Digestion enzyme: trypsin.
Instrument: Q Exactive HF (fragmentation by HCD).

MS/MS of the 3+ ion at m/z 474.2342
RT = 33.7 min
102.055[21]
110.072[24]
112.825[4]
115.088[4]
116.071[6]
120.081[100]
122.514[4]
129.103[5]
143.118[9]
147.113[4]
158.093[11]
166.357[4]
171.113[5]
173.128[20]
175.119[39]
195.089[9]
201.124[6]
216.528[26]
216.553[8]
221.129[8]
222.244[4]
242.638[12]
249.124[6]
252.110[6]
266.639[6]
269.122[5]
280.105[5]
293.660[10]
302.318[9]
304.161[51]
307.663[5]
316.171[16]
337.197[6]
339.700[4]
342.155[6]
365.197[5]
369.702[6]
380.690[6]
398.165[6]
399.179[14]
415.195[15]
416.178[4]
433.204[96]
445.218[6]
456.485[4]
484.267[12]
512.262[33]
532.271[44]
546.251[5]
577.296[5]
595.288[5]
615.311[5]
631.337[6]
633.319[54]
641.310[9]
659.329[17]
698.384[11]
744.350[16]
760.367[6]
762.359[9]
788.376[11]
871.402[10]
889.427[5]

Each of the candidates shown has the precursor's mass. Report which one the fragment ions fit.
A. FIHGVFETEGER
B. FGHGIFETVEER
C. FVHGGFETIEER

Option: B; peptide: FGHGIFETVEER.

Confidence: 99%
Labelled peaks: 102.055 is imm(E), 110.072 is imm(H), 120.081 is imm(F), 143.118 is int. GI-CO, 158.093 is y1-NH3, 171.113 is int. GI, 173.128 is int. TV-CO, 175.119 is y1, 195.089 is int. GH, 201.124 is int. TV, 252.110 is int. GHG, 266.639 is y4^2, 304.161 is y2, 342.155 is b3, 399.179 is b4, 415.195 is y3-H2O, 416.178 is y3-NH3, 433.204 is y3, 445.218 is b8^2, 484.267 is a5, 512.262 is b5, 532.271 is y4, 615.311 is y5-H2O, 631.337 is a6, 633.319 is y5, 641.310 is b6-H2O, 659.329 is b6, 744.350 is y6-H2O, 762.359 is y6, 788.376 is b7, 871.402 is b8-H2O, 889.427 is b8